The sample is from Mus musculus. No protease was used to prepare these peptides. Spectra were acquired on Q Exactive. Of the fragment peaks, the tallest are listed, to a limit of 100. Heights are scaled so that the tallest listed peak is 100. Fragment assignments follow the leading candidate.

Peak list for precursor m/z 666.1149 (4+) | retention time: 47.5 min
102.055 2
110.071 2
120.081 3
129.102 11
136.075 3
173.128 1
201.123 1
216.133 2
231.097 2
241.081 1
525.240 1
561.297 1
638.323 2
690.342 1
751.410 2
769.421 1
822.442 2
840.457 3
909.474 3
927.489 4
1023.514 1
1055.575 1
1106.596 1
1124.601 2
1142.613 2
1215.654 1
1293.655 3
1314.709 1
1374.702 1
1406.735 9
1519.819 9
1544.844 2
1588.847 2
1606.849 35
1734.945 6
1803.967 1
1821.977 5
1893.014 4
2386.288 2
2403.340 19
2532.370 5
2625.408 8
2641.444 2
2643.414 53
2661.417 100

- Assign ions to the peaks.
  561.30 (y5) | 690.34 (y6) | 1023.51 (y9) | 1293.66 (y11) | 1406.74 (y12) | 1519.82 (y13) | 1606.85 (y14) | 1734.95 (y15) | 1821.98 (y16) | 1893.01 (y17) | 2403.34 (y22) | 2532.37 (y23) | 769.42 (b7) | 840.46 (b8) | 927.49 (b9) | 1055.58 (b10) | 1142.61 (b11) | 1588.85 (y14-H2O) | 1803.97 (y16-H2O) | 241.08 (b2-H2O) | 525.24 (b5-H2O) | 638.32 (b6-H2O) | 751.41 (b7-H2O) | 822.44 (b8-H2O) | 909.47 (b9-H2O) | 1124.60 (b11-H2O) | 102.06 (a1) | 231.10 (a2) | 2661.42 (precursor) | 173.13 (int SL-CO) | 201.12 (int SL) | 216.13 (int SK) | 136.08 (Imm-Y)

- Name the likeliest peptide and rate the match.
    EEGARLLASKSLLNRYAVEGRDLT 0.99

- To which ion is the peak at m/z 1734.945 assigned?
  Assignment for m/z 1734.945: y15, i.e. the last 15 residues (KSLLNRYAVEGRDLT), charge 1+.